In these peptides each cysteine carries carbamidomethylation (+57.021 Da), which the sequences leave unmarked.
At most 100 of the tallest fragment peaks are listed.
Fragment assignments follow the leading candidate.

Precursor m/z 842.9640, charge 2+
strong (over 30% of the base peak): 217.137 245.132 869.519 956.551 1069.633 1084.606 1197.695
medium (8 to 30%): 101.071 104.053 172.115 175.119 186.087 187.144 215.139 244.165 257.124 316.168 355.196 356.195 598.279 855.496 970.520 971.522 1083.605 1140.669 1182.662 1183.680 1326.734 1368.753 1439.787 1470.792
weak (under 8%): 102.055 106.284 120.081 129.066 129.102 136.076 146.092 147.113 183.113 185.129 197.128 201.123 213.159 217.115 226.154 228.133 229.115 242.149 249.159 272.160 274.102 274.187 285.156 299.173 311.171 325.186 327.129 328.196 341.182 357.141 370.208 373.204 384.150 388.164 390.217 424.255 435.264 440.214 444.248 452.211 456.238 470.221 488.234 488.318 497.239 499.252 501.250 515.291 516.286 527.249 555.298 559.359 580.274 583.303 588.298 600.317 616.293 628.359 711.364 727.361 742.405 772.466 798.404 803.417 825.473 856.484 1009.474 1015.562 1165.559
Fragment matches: 101.071 (int. GA-CO), 102.055 (E immonium), 129.066 (int. GA), 175.119 (y1), 183.113 (int. LS-H2O), 185.129 (int. AL), 187.144 (a2), 197.128 (b2-H2O), 201.123 (int. LS), 215.139 (b2), 228.133 (int. GVA), 242.149 (int. GAL), 244.165 (a3), 272.160 (b3), 274.102 (int. GSE), 285.156 (int. GGVA), 311.171 (int. PGGV), 341.182 (b4-H2O), 355.196 (int. LSPG), 435.264 (y9++), 470.221 (b5-H2O), 488.234 (b5), 488.318 (y4), 527.249 (b6-H2O), 559.359 (y5), 588.298 (a7), 598.279 (b7-H2O), 616.293 (b7), 711.364 (b8-H2O), 772.466 (y8), 798.404 (b9-H2O), 869.519 (y9), 956.551 (y10), 1069.633 (y11), 1140.669 (y12), 1197.695 (y13), 1326.734 (y14), 1470.792 (y16)
Peptide call: TLGSEGALSPGGVASLLR
Conf.: 99%
Modified residues: none
Calculated mass: 1683.9155 Da
Cleavages seen: 12 of 17
Precursor neutral mass: 1683.913 Da
Termini: one end was not made by the enzyme
Order not fixed by the main ion series: T1-L2, G11-V13, S15-L17

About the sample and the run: Taxon: Homo sapiens. Experimental condition: material: tumor tissue; clinical group: adamantinomatous craniopharyngioma. The digest was prepared with trypsin. How were the spectra acquired? On Q Exactive Plus, using HCD.